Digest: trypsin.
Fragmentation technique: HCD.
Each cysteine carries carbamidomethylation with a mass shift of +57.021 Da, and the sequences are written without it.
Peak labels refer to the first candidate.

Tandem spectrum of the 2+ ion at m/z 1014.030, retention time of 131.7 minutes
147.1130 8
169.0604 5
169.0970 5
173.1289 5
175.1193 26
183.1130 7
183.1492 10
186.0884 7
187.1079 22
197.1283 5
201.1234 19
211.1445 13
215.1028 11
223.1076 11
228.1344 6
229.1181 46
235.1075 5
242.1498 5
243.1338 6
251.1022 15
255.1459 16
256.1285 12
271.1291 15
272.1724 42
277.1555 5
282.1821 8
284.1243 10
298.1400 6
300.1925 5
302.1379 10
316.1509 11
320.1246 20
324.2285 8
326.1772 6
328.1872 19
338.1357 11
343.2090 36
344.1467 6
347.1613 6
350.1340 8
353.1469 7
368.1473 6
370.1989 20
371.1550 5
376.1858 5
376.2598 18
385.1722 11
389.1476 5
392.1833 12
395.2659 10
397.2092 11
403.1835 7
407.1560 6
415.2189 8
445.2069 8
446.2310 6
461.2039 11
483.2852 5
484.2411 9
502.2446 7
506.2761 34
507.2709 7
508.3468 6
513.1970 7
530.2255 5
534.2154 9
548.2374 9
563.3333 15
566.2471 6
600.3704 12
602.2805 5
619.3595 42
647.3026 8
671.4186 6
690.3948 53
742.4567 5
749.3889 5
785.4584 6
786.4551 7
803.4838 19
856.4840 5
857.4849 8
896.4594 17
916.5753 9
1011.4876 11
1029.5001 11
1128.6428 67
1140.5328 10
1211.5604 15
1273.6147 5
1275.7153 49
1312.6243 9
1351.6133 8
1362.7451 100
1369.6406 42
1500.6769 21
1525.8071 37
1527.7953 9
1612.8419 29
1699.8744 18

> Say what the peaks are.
{"175.1193": "y1 +R", "272.1724": "y2 +P", "343.2090": "y3 +A", "506.2761": "y4 +Y", "619.3595": "y5 +L", "690.3948": "y6 +A", "803.4838": "y7 +L", "1128.6428": "y10 +DPL", "1275.7153": "y11 +F", "1362.7451": "y12 +S", "1525.8071": "y13 +Y", "1612.8419": "y14 +S", "1699.8744": "y15 +S", "229.1181": "b2 +LD", "328.1872": "b3 +V", "415.2189": "b4 +S", "255.1459": "y2-NH3", "786.4551": "y7-NH3", "397.2092": "b4-H2O", "484.2411": "b5-H2O", "647.3026": "b6-H2O", "201.1234": "a2", "300.1925": "a3", "169.0970": "AP internal", "183.1492": "PL-CO internal", "187.1079": "VS internal", "211.1445": "PL internal", "215.1028": "DV internal", "223.1076": "SY-CO internal", "235.1075": "SF internal", "251.1022": "SY internal", "277.1555": "LY internal", "284.1243": "DVS-H2O internal", "302.1379": "DVS internal", "320.1246": "SSY-H2O internal", "324.2285": "PLL internal", "338.1357": "SSY internal", "350.1340": "SFD internal", "395.2659": "PLLA internal", "508.3468": "PLLAL internal", "513.1970": "YSFD internal", "671.4186": "PLLALY internal"}

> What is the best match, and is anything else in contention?
LDVSSYSFDPLLALYAPR
Assignment confidence: very high, 99%
Close rivals: none

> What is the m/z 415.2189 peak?
The peak at m/z 415.2189 is assigned to b4, which represents the first 4 residues (LDVS), charge 1+.

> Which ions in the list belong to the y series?
y1, y2, y3, y4, y5, y6, y7, y10, y11, y12, y13, y14 and y15.

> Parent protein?
U7 snRNA-associated Sm-like protein LSm11 (Lsm11, Q8BUV6), residues 24 to 41.